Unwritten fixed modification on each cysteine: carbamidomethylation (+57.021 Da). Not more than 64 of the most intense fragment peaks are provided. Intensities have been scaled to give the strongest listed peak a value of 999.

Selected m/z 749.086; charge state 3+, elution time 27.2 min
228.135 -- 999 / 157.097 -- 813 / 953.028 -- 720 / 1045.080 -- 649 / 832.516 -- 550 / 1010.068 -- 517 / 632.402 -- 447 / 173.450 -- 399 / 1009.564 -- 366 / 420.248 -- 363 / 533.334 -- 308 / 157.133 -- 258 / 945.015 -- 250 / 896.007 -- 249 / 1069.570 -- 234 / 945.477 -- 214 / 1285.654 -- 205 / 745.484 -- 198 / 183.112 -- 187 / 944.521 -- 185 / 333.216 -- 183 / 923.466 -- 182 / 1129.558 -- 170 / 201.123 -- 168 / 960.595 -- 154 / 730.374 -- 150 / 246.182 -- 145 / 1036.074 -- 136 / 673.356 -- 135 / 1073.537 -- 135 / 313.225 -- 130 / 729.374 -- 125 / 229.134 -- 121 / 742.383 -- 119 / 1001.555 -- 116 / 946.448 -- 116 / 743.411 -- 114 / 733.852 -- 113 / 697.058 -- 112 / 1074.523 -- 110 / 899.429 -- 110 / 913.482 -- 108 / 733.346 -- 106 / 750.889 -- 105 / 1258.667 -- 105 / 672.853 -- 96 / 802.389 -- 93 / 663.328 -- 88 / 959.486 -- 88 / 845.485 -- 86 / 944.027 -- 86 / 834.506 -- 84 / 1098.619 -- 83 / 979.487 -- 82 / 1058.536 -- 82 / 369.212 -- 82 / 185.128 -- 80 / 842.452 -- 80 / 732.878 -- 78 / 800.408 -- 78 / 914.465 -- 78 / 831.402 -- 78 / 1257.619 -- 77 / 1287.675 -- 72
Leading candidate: GVAINTLREDTDKSIVLSSVK (50%); GVAINTLREDTDKSIVISSVK (50%)
Measured neutral mass: 2244.236 Da
Labelled peaks (first sequence):
b2+	157.097
int AI-CO	157.133
int SI-H2O	183.112
int AI	185.128
int SI	201.123
b3+	228.135
y2+	246.182
y3+	333.216
y4+	420.248
y5+	533.334
y6+	632.402
y19+++	697.058
b14-NH3++	742.383
precursor-NH3+++	743.411
y7+	745.484
b14++	750.889
y8+	832.516
y15++	845.485
y16++	896.007
y17-H2O++	944.027
y17-NH3++	944.521
y17-NH3++ iso1	945.015
y17++	953.028
y18++	1009.564
y18++ iso1	1010.068
y19-H2O++	1036.074
y19++	1045.080
b10+	1069.570
b12+	1285.654

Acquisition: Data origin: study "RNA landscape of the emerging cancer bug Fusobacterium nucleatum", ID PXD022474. Source species: Fusobacterium nucleatum subsp. nucleatum ATCC 23726. Experimental condition: strain: ATCC 23726. Digestion enzyme: trypsin. The measurements used Orbitrap Fusion as the mass spectrometer and HCD for fragmentation.